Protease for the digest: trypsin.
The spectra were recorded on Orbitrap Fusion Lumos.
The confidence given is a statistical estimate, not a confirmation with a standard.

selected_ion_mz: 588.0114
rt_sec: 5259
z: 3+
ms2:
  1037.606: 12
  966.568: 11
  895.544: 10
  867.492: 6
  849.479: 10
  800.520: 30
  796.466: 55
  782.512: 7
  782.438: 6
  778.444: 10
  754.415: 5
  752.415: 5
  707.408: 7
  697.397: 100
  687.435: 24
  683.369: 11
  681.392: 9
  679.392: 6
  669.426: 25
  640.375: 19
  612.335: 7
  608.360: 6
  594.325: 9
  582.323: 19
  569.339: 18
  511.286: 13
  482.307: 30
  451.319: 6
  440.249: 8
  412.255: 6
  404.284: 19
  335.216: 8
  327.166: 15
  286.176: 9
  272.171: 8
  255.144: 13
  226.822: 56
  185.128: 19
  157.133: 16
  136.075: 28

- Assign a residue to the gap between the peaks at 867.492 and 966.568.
  Spacing 99.076 -> valine (V), residue mass 99.068.

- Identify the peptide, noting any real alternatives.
  ALTPSAALAAVVGASPLPR (99%)

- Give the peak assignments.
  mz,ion
272.171,y2
482.307,y4
569.339,y5
640.375,y6
697.397,y7
1037.606,y11
185.128,b2
286.176,b3
612.335,b7
867.492,b10
966.568,b11
255.144,y2-NH3
679.392,y7-H2O
681.392,y15-H2O++
594.325,b7-H2O
707.408,b8-H2O
778.444,b9-H2O
849.479,b10-H2O
157.133,a2
327.166,PSAA internal
440.249,PSAAL internal
511.286,PSAALA internal

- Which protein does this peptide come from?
  DM2 domain-containing protein (Bd1337, Q6MNC2), residues 67 to 85.

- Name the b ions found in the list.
  b2, b3, b7, b10 and b11.